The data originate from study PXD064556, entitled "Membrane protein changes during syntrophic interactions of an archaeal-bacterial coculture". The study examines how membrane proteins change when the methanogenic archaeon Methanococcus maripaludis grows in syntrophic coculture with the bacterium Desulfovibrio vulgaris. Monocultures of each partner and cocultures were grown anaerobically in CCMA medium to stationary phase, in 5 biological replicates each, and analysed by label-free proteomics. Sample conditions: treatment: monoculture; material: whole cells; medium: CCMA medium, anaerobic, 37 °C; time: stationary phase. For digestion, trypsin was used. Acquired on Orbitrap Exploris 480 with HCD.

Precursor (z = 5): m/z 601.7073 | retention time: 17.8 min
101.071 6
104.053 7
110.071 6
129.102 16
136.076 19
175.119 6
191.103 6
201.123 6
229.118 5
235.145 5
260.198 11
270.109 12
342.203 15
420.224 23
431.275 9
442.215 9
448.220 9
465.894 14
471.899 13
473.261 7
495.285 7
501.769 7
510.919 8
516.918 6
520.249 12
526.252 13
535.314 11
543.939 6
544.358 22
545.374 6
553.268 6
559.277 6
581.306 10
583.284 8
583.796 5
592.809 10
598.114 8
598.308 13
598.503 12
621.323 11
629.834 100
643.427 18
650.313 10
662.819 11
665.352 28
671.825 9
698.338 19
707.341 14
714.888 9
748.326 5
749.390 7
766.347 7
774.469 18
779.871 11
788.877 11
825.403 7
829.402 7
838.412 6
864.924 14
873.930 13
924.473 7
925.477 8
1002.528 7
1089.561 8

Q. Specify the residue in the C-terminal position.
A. Arginine (R).

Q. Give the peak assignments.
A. 101.071 -> immonium Q | 104.053 -> immonium M | 110.071 -> immonium H | 136.076 -> immonium Y | 175.119 -> y1 | 270.109 -> PGD internal | 342.203 -> EIV internal | 420.224 -> y11+++ | 431.275 -> y3 | 448.220 -> b12+++ | 471.899 -> b13+++ | 495.285 -> y8++ | 526.252 -> b14+++ | 544.358 -> y4 | 559.277 -> b15+++ | 581.306 -> y10++ | 598.308 -> parent-NH3^5 | 621.323 -> y11-NH3++ | 629.834 -> y11++ | 643.427 -> y5 | 662.819 -> b12-H2O++ | 665.352 -> y12++ | 671.825 -> b12++ | 698.338 -> b13-H2O++ | 707.341 -> b13++ | 714.888 -> y13++ | 748.326 -> b7-H2O | 766.347 -> b7 | 774.469 -> y6 | 779.871 -> b14-H2O++ | 788.877 -> b14++ | 829.402 -> b15-H2O++ | 838.412 -> b15++ | 864.924 -> b16-H2O++ | 873.930 -> b16++

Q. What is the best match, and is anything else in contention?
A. EAEHGEIVKPDHAYVAPGDSQMVLQKR [secure, 99%]

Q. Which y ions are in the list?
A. y1, y3, y4, y5, y6, y8, y10, y11, y12 and y13.

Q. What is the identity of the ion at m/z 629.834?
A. For m/z 629.834, the assignment is y11++: the last 11 residues (PGDSQMVLQKR), charge 2+.